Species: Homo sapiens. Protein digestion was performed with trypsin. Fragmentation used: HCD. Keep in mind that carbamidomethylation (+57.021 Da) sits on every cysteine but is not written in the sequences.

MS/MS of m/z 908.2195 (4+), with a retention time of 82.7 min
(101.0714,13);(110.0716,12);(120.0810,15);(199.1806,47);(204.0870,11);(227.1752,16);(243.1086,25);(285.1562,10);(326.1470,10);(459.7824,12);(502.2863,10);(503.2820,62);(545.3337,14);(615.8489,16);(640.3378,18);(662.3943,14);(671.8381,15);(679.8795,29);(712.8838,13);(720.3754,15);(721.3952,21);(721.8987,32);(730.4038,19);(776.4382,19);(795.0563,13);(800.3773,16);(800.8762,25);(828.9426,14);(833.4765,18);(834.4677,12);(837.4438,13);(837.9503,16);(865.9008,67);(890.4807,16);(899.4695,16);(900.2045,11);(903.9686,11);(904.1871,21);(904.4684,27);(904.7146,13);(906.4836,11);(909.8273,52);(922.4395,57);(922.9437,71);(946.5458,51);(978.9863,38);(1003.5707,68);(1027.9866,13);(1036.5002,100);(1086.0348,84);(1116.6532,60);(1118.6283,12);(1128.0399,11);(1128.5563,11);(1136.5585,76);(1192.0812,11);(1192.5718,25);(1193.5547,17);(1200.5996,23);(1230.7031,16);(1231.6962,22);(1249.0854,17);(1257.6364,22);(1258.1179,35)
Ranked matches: {"LIGQHLNGLGLNQTVDLLMQESGCRLEHPSATK": "99%"}
Mods: only the fixed ones; Formula: C154H257N47O50S2; Theoretical neutral mass: 3628.8454 Da; Explained intensity: 76%; Protein: WD repeat-containing protein 26 (WDR26, Q9H7D7); Taxon: Homo sapiens; Measured neutral mass: 3628.849 Da
Peak labels:
101.07 → imm Q
110.07 → imm H
199.18 → a2
227.18 → b2
243.11 → internal-NQ
285.16 → internal-LNG
502.29 → b10 2+
503.28 → y5
615.85 → b12 2+
640.34 → y6
662.39 → b6
671.84 → y12 2+
679.88 → b13 2+
721.40 → b14-H2O 2+
721.90 → b14-NH3 2+
730.40 → b14 2+
776.44 → b7
800.38 → y14 2+
800.88 → y14 2+ isotope
828.94 → b16-NH3 2+
833.48 → b8
837.44 → b16 2+
837.95 → b16 2+ isotope
865.90 → y15 2+
903.97 → precursor-NH3 4+
922.44 → y16 2+
922.94 → y16 2+ isotope
946.55 → b9
978.99 → y17 2+
1003.57 → b10
1027.99 → y18-NH3 2+
1036.50 → y18 2+
1086.03 → y19 2+
1116.65 → b11
1128.04 → y20-NH3 2+
1136.56 → y20 2+
1192.08 → y21-NH3 2+
1200.60 → y21 2+
1230.70 → b12
1231.70 → b12 isotope
1249.09 → y22-NH3 2+